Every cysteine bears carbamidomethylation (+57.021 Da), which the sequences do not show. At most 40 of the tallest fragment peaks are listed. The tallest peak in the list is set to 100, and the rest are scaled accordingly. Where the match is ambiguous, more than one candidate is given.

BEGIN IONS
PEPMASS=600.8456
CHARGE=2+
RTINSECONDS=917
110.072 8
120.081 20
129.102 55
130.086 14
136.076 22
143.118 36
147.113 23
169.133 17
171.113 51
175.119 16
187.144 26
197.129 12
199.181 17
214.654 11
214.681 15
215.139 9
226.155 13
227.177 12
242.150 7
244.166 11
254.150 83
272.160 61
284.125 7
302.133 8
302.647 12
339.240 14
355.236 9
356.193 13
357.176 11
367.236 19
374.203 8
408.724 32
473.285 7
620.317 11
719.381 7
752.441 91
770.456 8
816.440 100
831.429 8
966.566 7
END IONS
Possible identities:
1. AVTIPVM[Oxidation]AK[Formyl]AR (prob. 0.90)
Chemical formula: C52H93N15O15S
Calculated mass: 1199.6696 Da
Mass error: +5.8 ppm
Bonds covered: 7 of 10
Residues whose order the peaks leave open: A1-V2, A8-A10
Assignments:
- 175.119: y1
- 473.285: y4
- 620.317: y5
- 719.381: y6
- 816.440: y7
- 408.724: y7 2+
- 171.113: b2
- 272.160: b3
- 752.441: y7-CH4SO
- 254.150: b3-H2O
- 367.236: b4-H2O
- 143.118: a2
- 244.166: a3
- 169.133: internal PV-CO
- 187.144: internal TI-CO
- 197.129: internal PV
- 215.139: internal TI

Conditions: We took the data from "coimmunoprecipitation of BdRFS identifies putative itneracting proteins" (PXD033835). The sample was sourced from Brachypodium distachyon. The sample: material: leaf; health: healthy; extract: co-immunoprecipitation eluate, in-gel trypsin digest. The peptides come from proteins digested with trypsin. Instrument = Q Exactive HF; fragmentation = HCD.